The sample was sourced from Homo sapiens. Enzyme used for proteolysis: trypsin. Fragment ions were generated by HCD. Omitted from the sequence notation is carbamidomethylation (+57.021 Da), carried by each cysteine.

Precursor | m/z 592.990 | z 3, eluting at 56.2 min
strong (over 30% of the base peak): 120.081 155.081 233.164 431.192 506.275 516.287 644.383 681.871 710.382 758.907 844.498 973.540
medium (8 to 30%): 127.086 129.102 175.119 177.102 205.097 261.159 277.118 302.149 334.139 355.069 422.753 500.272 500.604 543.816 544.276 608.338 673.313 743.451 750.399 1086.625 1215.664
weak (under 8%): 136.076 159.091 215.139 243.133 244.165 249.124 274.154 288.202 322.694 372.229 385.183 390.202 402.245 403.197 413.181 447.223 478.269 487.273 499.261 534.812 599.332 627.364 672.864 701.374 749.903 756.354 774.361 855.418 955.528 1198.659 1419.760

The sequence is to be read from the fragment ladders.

Precursor m/z 592.990, charge 3+, neutral mass 1775.948 Da.

Series: y; read from: C-terminus; start: water plus a proton (19.018):
y1 175.119: +156.101 = R
y2 288.202: +113.083 = L/I
y3 402.245: +114.043 = N
y4 516.287: +114.042 = N
y5 644.383: +128.096 = K
y6 743.451: +99.068 = V
y7 844.498: +101.047 = T
y8 973.540: +129.042 = E
y9 1086.625: +113.085 = L/I
y10 1215.664: +129.039 = E
y12 1419.760: +204.096 = tentatively F + G, order unknown
Delta mass, final y ion to intact peptide (MH+): 357.20 = a stretch of undetermined residues

Reading, N- to C-terminus: [357.20 Da][204.096 Da]ELETVKNNLR (unresolved stretches are given as masses). Read L as L or I.

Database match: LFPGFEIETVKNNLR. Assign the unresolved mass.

Gap 357.20 -> LFP (357.205)
Gap 204.096 -> GF (204.090)
Its calculated mass is 1775.957 Da, and the precursor gives 1775.948.

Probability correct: 0.99
Labelled peaks:
  120.081 imm(F)
  127.086 internal-PG-CO
  155.081 internal-PG
  175.119 y1
  177.102 internal-GF-CO
  205.097 internal-GF
  215.139 internal-EI-CO
  233.164 a2
  243.133 internal-EI
  249.124 internal-FE-CO
  261.159 b2
  277.118 internal-FE
  288.202 y2
  302.149 internal-FPG
  322.694 y5(2+)
  334.139 internal-GFE
  372.229 y6(2+)
  390.202 internal-FEI
  402.245 y3
  422.753 y7(2+)
  431.192 internal-PGFE
  447.223 internal-GFEI
  478.269 y8-H2O(2+)
  487.273 y8(2+)
  499.261 y4-NH3
  506.275 y13(3+)
  516.287 y4
  534.812 y9-H2O(2+)
  543.816 y9(2+)
  544.276 internal-PGFEI
  599.332 y10-H2O(2+)
  608.338 y10(2+)
  644.383 y5
  672.864 y11-H2O(2+)
  673.313 internal-PGFEIE
  681.871 y11(2+)
  701.374 y12-H2O(2+)
  710.382 y12(2+)
  743.451 y6
  749.903 y13-H2O(2+)
  750.399 y13-NH3(2+)
  758.907 y13(2+)
  844.498 y7
  955.528 y8-H2O
  973.540 y8
  1086.625 y9
  1215.664 y10
  1419.760 y12